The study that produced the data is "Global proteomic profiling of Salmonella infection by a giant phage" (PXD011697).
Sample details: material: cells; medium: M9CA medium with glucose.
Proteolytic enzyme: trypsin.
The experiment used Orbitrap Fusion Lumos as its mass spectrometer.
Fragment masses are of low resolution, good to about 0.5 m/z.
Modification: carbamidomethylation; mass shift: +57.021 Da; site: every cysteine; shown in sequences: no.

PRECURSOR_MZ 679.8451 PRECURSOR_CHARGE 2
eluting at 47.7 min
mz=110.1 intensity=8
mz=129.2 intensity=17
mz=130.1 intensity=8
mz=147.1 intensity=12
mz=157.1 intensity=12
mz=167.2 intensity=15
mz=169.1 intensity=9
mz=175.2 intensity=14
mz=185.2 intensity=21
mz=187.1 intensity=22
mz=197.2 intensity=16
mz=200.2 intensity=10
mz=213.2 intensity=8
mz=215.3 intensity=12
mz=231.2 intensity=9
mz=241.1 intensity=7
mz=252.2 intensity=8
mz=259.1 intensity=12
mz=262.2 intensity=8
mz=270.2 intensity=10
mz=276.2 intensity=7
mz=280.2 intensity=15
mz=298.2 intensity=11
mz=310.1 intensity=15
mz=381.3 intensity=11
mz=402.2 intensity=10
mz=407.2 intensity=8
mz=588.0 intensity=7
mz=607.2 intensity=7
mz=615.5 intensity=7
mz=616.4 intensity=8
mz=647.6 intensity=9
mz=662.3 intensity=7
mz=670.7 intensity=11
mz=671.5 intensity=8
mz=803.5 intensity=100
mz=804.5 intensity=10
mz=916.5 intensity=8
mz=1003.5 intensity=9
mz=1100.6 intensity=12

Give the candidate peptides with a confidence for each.
1) EEPSIPVETTTR (99%)

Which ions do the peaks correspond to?
803.5 -> y7, 175.2 -> y1, 1100.6 -> y10, 259.1 -> b2, 157.1 -> y1-H2O, 670.7 -> prec-H2O++, 402.2 -> y7++, 804.5 -> y7 13C, 1003.5 -> y9, 231.2 -> a2, 916.5 -> y8, 615.5 -> y11++, 276.2 -> y2, 241.1 -> b2-H2O